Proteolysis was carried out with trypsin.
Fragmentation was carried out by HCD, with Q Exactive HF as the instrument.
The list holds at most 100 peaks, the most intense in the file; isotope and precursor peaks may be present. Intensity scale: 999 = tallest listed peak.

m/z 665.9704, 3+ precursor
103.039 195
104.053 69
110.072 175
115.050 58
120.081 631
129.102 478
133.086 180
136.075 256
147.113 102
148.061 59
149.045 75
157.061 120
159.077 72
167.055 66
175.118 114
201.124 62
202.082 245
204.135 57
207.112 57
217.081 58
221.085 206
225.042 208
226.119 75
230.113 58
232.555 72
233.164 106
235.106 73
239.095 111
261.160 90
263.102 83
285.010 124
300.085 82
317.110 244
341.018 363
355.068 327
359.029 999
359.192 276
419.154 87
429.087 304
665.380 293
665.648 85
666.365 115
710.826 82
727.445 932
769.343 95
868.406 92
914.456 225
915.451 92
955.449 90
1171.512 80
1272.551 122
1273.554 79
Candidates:
#1 SNDFLFTSESVSEGHPDK (prob. 99%)
Mods: none | Formula: C86H126N22O33 | Calculated mass: 1994.8858 Da | Cleavages seen: 9 of 17 | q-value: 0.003 | Residues whose order the peaks leave open: S1-N2, F4-F6, S8-E9, S12-H15, P16-D17
Matched peaks: y1 (147.113); y3 (359.192); y7 (769.343); y8 (868.406); y9 (955.449); y11 (1171.512); y12 (1272.551); b2 (202.082); b3 (317.110); y1-H2O (129.102); b3-NH3 (300.085); immonium H (110.072); immonium F (120.081); y12 M+1 (1273.554)